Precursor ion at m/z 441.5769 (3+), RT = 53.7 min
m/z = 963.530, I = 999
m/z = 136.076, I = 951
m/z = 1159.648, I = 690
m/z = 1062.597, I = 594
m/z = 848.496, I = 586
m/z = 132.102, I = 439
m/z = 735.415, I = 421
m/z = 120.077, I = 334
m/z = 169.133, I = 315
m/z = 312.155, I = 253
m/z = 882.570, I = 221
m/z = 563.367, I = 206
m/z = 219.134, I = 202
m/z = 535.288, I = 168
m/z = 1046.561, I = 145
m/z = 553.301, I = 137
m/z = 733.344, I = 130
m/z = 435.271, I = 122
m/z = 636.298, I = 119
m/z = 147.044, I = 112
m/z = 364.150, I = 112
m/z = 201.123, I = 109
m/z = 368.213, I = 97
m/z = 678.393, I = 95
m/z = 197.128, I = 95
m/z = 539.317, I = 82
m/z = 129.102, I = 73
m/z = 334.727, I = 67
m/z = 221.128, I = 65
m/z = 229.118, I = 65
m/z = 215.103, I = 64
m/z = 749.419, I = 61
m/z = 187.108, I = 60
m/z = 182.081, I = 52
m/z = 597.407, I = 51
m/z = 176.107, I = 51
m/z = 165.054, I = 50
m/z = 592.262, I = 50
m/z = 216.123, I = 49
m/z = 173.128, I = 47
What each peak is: y1 +L = 132.10, y3 +FR = 435.27, y4 +K = 563.37, y5 +D = 678.39, y6 +G = 735.42, y6^2 = 368.21, y7 +L = 848.50, y8 +D = 963.53, y9 +V = 1062.60, y10 +P = 1159.65, PV-CO internal = 169.13, VD-CO internal = 187.11, PV internal = 197.13, DL-CO internal = 201.12, VD internal = 215.10, DL internal = 229.12, PVD internal = 312.16, Y immonium = 136.08
Assignment: YPVDLGDKFRL, near certain
Modifications: none; Formula: C62H95N15O17; Precursor mass error: +4.4 ppm; Matched intensity: 72%; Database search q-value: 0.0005; Protein match: DNA-directed RNA polymerases I, II, and III subunit RPABC3 (POLR2H, P52434); Position in protein: 48-58; Taxon: Homo sapiens; Stretches of unproven order: F9-R10

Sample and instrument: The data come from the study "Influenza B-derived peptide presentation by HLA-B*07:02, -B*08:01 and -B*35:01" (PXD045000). The sample was sourced from Homo sapiens. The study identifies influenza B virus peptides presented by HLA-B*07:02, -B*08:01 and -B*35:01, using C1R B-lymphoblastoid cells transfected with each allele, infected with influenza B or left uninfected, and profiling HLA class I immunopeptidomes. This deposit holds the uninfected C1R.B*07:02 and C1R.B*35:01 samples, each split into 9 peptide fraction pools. Experimental condition: strain: C1R.B*35:01; material: B-lymphoblastoid cells; genotype: transfected with HLA-B*35:01; treatment: uninfected; extract: HLA class I peptides immunopurified with W6/32 antibody; fraction: pool 7. No protease step here; the peptides were measured undigested. The peptides were measured on Q Exactive.